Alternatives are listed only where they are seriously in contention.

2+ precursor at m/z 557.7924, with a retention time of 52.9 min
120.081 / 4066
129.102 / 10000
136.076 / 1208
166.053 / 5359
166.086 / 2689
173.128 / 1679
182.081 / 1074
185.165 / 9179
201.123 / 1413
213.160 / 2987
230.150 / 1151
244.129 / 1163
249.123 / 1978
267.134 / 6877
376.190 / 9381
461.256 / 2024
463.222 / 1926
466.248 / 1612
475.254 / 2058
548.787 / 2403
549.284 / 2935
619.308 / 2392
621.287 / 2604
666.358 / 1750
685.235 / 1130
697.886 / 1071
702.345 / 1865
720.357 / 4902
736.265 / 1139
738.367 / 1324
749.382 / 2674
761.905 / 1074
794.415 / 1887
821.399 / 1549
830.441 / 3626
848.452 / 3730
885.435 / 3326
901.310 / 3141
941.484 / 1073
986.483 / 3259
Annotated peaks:
166.086 y1
267.134 y2
738.367 y6
885.435 y7
986.483 y8
230.150 b2
621.287 b5
749.382 b6
848.452 b7
475.254 b8++
249.123 y2-H2O
720.357 y6-H2O
830.441 b7-H2O
466.248 b8-H2O++
548.787 prec-H2O++
549.284 prec-NH3++
173.128 internal VT-CO
201.123 internal VT
244.129 internal DK
120.081 imm F
Possible sequences:
  KTFEDKVTF (99%)
Mods: none; Chemical formula: C52H79N11O16; Share of listed intensity explained: 48%; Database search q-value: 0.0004; Precursor neutral mass: 1113.570 Da; Residues whose order the peaks leave open: E4-D5

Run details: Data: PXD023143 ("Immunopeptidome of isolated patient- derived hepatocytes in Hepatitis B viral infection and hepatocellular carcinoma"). This one is from Homo sapiens. Digestion protocol: none (no protease). Instrument and fragmentation method: Orbitrap Fusion Lumos, HCD.